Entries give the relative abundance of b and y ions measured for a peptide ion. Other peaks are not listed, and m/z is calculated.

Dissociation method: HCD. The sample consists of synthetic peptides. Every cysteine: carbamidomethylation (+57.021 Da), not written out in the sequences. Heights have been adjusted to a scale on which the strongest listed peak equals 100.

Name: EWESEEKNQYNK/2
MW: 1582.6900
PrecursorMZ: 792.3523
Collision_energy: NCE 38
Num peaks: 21
147.113 51 y1
261.156 100 y2
316.129 67 b2
424.219 41 y3
445.172 12 b3
526.754 2 y8(2+)
552.278 33 y4
570.270 29 y9(2+)
634.791 6 y10(2+)
661.246 4 b5
666.321 73 y5
719.299 4 b11(2+)
727.831 4 y11(2+)
790.289 4 b6
794.416 45 y6
923.458 35 y7
1032.427 10 b8
1052.501 16 y8
1139.533 57 y9
1160.485 6 b9
1268.575 35 y10

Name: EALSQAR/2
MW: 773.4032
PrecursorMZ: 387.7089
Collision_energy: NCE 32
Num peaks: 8
175.119 24 y1
201.087 9 b2
246.156 18 y2
287.669 1 y5(2+)
374.215 22 y3
461.247 100 y4
574.331 33 y5
645.368 7 y6

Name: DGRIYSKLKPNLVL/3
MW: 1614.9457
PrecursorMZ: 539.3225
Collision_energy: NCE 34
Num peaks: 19
132.102 43 y1
231.170 11 y2
329.157 6 b3
410.719 3 b7(2+)
442.241 8 b4
467.261 7 b8(2+)
531.309 11 b9(2+)
555.350 3 y5
579.835 2 b10(2+)
605.304 10 b5
636.857 22 b11(2+)
644.405 3 y11(2+)
692.336 14 b6
693.399 100 b12(2+)
742.933 29 b13(2+)
796.529 2 y7
820.431 9 b7
933.515 6 b8
1061.610 8 b9

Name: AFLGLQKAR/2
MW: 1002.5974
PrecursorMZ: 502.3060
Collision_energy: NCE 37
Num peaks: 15
175.119 21 y1
219.113 40 b2
246.156 7 y2
308.200 4 y5(2+)
332.197 2 b3
336.711 20 y6(2+)
374.251 14 y3
389.218 3 b4
393.253 18 y7(2+)
466.787 5 y8(2+)
502.302 43 b5
615.394 14 y5
672.415 100 y6
785.499 57 y7
932.568 3 y8

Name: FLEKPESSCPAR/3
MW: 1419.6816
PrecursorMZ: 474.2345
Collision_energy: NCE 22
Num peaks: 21
172.108 3 y3(2+)
175.119 1 y1
252.123 3 y4(2+)
261.160 20 b2
295.639 2 y5(2+)
343.209 28 y3
390.202 2 b3
416.216 2 b7(2+)
452.203 10 y8(2+)
459.732 2 b8(2+)
503.239 9 y4
516.251 10 y9(2+)
539.747 2 b9(2+)
580.772 100 y10(2+)
590.271 5 y5
637.314 42 y11(2+)
677.304 3 y6
744.393 2 b6
831.425 2 b7
903.399 17 y8
918.457 3 b8

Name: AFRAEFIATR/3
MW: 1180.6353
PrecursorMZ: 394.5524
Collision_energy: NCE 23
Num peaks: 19
174.106 2 y3(2+)
175.119 5 y1
219.113 1 b2
230.648 8 y4(2+)
276.167 11 y2
288.150 4 b5(2+)
304.182 3 y5(2+)
347.204 100 y3
361.685 7 b6(2+)
375.214 1 b3
404.222 14 y7(2+)
446.251 1 b4
460.288 27 y4
482.272 10 y8(2+)
555.806 13 y9(2+)
575.294 26 b5
607.356 7 y5
722.362 72 b6
835.446 4 b7

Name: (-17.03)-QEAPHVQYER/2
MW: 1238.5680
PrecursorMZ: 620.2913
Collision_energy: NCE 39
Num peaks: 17
175.119 43 y1
241.082 10 b2
304.162 8 y2
312.119 4 b3
409.172 3 b4
416.209 54 y6(2+)
464.735 32 y7(2+)
467.225 22 y3
546.231 45 b5
595.283 71 y4
645.299 9 b6
694.352 100 y5
773.358 11 b7
831.411 46 y6
928.464 23 y7
936.421 2 b8
999.501 2 y8

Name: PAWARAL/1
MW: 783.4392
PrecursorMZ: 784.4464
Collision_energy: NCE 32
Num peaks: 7
169.097 27 b2
355.176 65 b3
359.240 11 y3
426.214 48 b4
582.315 100 b5
616.357 17 y5
653.352 33 b6

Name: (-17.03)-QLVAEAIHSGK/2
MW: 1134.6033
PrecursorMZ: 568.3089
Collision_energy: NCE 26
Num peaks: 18
147.113 23 y1
204.134 24 y2
225.123 9 b2
291.166 53 y3
324.192 94 b3
371.198 18 y7(2+)
395.229 52 b4
406.717 99 y8(2+)
428.225 57 y4
456.251 47 y9(2+)
524.271 34 b5
541.309 31 y5
595.309 44 b6
612.346 100 y6
741.389 78 y7
812.426 98 y8
845.452 28 b8
932.484 14 b9

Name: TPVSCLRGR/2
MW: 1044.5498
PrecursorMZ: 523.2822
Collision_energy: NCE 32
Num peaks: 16
175.119 39 y1
199.108 26 b2
232.140 15 y2
298.176 15 b3
331.182 3 y5(2+)
374.698 12 y6(2+)
385.208 6 b4
388.242 5 y3
424.232 15 y7(2+)
472.758 100 y8(2+)
545.239 3 b5
661.356 4 y5
748.388 25 y6
814.424 11 b7
847.457 12 y7
871.445 7 b8

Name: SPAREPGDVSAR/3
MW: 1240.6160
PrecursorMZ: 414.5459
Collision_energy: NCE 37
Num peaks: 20
175.119 57 y1
185.092 10 b2
206.619 1 b4(2+)
246.156 15 y2
256.129 2 b3
271.140 4 b5(2+)
333.188 85 y3
351.182 5 y7(2+)
412.230 11 b4
432.257 71 y4
493.754 12 y9(2+)
529.273 100 y10(2+)
541.273 11 b5
547.283 22 y5
577.799 29 y11(2+)
604.305 26 y6
695.347 3 b7
701.358 37 y7
810.374 18 b8
830.400 10 y8

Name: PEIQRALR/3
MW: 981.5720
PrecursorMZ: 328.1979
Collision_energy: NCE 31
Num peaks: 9
175.119 27 y1
227.103 6 b2
258.174 2 y4(2+)
288.203 4 y2
322.204 7 y5(2+)
359.240 9 y3
378.746 46 y6(2+)
404.737 1 b7(2+)
443.267 100 y7(2+)